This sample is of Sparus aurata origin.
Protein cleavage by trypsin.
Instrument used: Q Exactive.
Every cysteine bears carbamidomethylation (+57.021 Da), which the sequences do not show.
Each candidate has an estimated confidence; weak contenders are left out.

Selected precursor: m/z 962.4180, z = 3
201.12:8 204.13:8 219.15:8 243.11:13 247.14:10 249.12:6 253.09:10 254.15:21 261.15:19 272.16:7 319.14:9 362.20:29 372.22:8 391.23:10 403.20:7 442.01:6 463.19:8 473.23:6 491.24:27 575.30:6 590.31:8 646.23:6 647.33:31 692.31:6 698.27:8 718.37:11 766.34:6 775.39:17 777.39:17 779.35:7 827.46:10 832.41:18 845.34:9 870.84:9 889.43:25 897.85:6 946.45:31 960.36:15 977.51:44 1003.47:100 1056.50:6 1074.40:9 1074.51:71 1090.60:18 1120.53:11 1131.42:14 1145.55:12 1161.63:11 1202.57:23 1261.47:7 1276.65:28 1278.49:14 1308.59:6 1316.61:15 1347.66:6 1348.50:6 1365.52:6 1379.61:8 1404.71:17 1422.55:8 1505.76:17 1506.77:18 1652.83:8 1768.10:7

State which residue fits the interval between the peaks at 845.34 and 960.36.
The interval measures 115.02 and matches aspartate (D), residue mass 115.03.

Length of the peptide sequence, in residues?
Its length is 30 residues.

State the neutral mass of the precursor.
M = (m/z − 1.00728) × 3 = 2884.232 Da.

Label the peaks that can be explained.
204.13 is y2 +GK; 261.15 is y3 +G; 362.20 is y4 +T; 491.24 is y5 +E; 590.31 is y6 +V; 647.33 is y7 +G; 718.37 is y8 +A; 775.39 is y9 +G; 832.41 is y10 +G; 889.43 is y11 +G; 946.45 is y12 +G; 1003.47 is y13 +G; 1074.51 is y14 +A; 1145.55 is y15 +A; 1202.57 is y16 +G; 1316.61 is y17 +N; 698.27 is b5; 845.34 is b6 +F; 960.36 is b7 +D; 1074.40 is b8 +N; 1131.42 is b9 +G; 1278.49 is b10 +F; 1365.52 is b11 +S; 1422.55 is b12 +G; 870.84 is b15^2 +FNG; 473.23 is y5-H2O; 1056.50 is y14-H2O; 1261.47 is b10-NH3; 1348.50 is b11-NH3; 897.85 is b16-NH3^2; 243.11 is int(NGA); 253.09 is int(HD); 319.14 is int(NGF)

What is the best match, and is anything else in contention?
  WQHDMFDNGFSGFNGAAGGGGGAGVETGGK (prob. 99%)